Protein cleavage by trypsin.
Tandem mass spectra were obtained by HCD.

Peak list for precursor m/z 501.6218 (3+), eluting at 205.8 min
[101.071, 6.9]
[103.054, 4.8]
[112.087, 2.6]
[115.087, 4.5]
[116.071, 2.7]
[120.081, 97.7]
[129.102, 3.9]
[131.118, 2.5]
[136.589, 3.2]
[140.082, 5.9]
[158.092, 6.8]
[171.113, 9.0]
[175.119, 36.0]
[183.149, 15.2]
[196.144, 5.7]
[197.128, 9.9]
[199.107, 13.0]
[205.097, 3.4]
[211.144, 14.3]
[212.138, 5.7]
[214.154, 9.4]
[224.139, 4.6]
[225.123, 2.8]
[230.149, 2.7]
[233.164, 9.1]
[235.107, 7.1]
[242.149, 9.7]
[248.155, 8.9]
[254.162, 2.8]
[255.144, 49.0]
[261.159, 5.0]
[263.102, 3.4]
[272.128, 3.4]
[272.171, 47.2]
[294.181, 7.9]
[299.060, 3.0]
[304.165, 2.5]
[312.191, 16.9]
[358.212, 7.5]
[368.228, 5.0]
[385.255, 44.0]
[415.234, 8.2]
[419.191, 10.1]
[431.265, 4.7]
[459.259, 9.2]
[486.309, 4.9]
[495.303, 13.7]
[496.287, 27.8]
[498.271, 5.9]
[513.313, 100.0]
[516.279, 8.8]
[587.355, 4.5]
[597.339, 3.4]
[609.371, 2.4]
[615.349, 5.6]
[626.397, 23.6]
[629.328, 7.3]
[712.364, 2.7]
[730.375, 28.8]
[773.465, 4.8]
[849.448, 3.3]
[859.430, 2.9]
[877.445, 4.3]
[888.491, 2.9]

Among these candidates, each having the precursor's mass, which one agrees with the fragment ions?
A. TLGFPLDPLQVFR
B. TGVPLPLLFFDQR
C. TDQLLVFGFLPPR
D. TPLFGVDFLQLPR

The peptide is TPLFGVDFLQLPR (D). Totals of matched b and y ions: 2 for A, 1 for B, 3 for C and 15 for D.

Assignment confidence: 99%
Peak assignments: imm. Q at 101.071, imm. R-NH3 at 112.087, imm. F at 120.081, y2^2 at 136.589, y1-NH3 at 158.092, a2 at 171.113, y1 at 175.119, int PL-CO at 183.149, b2 at 199.107, int FG at 205.097, int PL at 211.144, int LQ-CO at 214.154, int LF-CO at 233.164, int DF-CO at 235.107, int LQ at 242.149, y2-H2O at 254.162, y2-NH3 at 255.144, int LF at 261.159, int DF at 263.102, y2 at 272.171, b3-H2O at 294.181, int FGV at 304.165, b3 at 312.191, int PLF at 358.212, y3-NH3 at 368.228, y3 at 385.255, int PLFG at 415.234, int FGVD at 419.191, a4 at 431.265, b4 at 459.259, y4-H2O at 495.303, y4-NH3 at 496.287, b5-H2O at 498.271, y4 at 513.313, b5 at 516.279, a6 at 587.355, b6-H2O at 597.339, y5-NH3 at 609.371, b6 at 615.349, y5 at 626.397, int PLFGVD at 629.328, b7-H2O at 712.364, b7 at 730.375, y6 at 773.465, a8 at 849.448, b8-H2O at 859.430, b8 at 877.445, y7 at 888.491